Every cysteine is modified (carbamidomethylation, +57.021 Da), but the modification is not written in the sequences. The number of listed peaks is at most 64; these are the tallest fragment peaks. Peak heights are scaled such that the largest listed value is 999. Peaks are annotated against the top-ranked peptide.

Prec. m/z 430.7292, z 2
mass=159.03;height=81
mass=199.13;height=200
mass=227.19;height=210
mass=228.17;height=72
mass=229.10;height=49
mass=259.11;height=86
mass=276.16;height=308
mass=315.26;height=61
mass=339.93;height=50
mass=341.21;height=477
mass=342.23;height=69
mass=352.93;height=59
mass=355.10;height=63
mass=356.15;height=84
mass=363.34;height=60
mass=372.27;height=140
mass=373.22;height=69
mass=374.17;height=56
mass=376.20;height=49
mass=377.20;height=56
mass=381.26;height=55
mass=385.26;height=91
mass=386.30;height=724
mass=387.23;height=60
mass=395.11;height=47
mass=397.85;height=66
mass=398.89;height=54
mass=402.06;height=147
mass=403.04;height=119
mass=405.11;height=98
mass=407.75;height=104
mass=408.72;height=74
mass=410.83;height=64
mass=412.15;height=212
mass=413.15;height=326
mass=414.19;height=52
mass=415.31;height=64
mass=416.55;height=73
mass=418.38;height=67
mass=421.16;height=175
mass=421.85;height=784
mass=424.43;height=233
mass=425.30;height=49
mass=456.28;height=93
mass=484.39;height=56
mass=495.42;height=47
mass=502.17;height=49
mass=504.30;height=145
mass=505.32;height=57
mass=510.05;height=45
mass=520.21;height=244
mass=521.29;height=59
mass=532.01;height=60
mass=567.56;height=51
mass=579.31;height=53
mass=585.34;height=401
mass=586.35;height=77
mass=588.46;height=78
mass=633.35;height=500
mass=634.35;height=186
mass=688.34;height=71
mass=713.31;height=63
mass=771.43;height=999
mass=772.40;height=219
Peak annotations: 771.43 = b6 | 421.85 = precursor-H2O^2+ | 386.30 = b6^2+ | 633.35 = y5 | 341.21 = b3 | 585.34 = b5 | 276.16 = y2 | 520.21 = y4 | 772.40 = b6 isotope | 634.35 = y5 isotope | 405.11 = y3 | 456.28 = b4 | 259.11 = y2-NH3 | 159.03 = imm W | 586.35 = b5 isotope | 521.29 = y4 isotope | 502.17 = y4-H2O
Proposed sequence: KVIDEWA
Confidence in the match: secure, 99%
Competing matches: none
Modifications: none
Formula: C40H61N9O12
Theoretical neutral mass: 859.4440 Da
Precursor error: -0.1 ppm
Share of listed intensity explained: 56%
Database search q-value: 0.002
Precursor neutral mass: 859.444 Da
Order taken from the database: K1-V2

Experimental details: The sample: run type: standard; material: synthetic tryptic peptide pool. Spectra were recorded on Orbitrap Fusion ETD using CID fragmentation. Expect fragment mass errors of up to 0.5 m/z. No biological sample was used; the peptides were synthesised.